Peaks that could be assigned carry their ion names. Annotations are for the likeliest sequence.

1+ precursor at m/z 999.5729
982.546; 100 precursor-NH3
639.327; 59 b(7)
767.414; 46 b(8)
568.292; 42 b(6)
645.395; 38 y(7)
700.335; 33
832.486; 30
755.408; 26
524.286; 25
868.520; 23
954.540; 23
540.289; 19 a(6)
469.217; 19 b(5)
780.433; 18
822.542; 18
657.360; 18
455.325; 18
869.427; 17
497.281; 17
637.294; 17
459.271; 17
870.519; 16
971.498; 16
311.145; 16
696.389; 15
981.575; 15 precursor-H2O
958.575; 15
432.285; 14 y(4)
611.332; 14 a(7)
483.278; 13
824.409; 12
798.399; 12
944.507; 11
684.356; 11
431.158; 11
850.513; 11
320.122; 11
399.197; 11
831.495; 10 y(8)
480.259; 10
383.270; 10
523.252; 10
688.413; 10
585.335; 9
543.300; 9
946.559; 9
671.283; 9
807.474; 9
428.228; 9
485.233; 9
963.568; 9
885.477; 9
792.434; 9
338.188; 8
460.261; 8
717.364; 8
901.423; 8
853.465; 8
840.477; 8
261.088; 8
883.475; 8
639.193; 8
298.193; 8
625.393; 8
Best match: APWGGVAKTL
Confidence: firm, 99%
Modified residues: none | Chemical formula: C47H74N12O12 | Theoretical neutral mass: 998.5549 Da | Bonds covered: 6 of 9 | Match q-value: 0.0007 | Source protein: Lysosomal phospholipase A and acyltransferase (PLA2G15, Q8NCC3) | Residues: 228-237 | Species: Homo sapiens | Order taken from the database: A1-P2, T9-L10

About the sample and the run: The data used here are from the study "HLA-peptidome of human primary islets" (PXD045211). Taxon: Homo sapiens. Conditions of this sample: material: pancreatic islets; clinical group: non-diabetic donor; treatment: none (untreated); extract: HLA class I-bound peptides (W6/32 immunoprecipitation). Take into account that no protease digestion was applied to these peptides. Source instrument: timsTOF SCP.